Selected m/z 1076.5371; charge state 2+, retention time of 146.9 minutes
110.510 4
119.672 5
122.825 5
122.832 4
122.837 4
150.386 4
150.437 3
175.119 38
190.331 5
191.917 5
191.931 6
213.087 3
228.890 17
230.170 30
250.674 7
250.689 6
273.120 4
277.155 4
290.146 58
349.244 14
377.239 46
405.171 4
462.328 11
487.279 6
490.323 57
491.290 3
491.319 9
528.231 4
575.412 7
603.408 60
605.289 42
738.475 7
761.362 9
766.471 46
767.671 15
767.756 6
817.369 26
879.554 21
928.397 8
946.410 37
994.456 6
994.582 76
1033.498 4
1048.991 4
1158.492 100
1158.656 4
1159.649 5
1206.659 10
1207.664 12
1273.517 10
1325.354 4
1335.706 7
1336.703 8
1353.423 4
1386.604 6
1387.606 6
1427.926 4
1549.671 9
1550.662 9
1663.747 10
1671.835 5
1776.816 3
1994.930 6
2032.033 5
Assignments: 175.119 y1; 213.087 int DP; 230.170 whole tag; 273.120 y2-17; 277.155 int LY; 290.146 y2; 349.244 a1; 377.239 b1; 405.171 y3; 462.328 a2; 490.323 b2; 528.231 int PDSIN(deam); 575.412 a3; 603.408 b3; 605.289 y5; 738.475 a4; 766.471 b4; 817.369 y7; 879.554 b5; 928.397 y8-18; 946.410 y8; 994.582 b6; 1158.492 y10; 1206.659 b8; 1207.664 b8+i; 1273.517 y11; 1335.706 b9; 1336.703 b9+i; 1386.604 y12; 1387.606 y12+i; 1549.671 y13; 1550.662 y13+i
Candidate: (tmt)-FLLYIDPDEPDSIN(deam)DR 99%
Calculated monoisotopic mass: 2151.0575 Da | Error: +1.0 ppm | Explained intensity: 81% | Backbone bonds with an ion: 12 of 15 | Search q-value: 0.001 | Neutral mass: 2151.060 Da | Order not shown by the fragments: P7-D8, P10-D11, S12-I13

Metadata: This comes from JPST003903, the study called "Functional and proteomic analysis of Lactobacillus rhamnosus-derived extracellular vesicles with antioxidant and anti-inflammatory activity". Sample species: Lacticaseibacillus rhamnosus. Recorded for this sample: strain: BS-Pro-8 (KCTC 15876BP); material: bacterial vesicles (extracellular vesicles and cell-derived vesicles, pooled); method: TMT 6-plex, nano-LC C18, Orbitrap Exploris 480; tmt channels: extracellular vesicles and cell-derived vesicles. Peptides were generated by digestion with trypsin. Acquired with HCD fragmentation.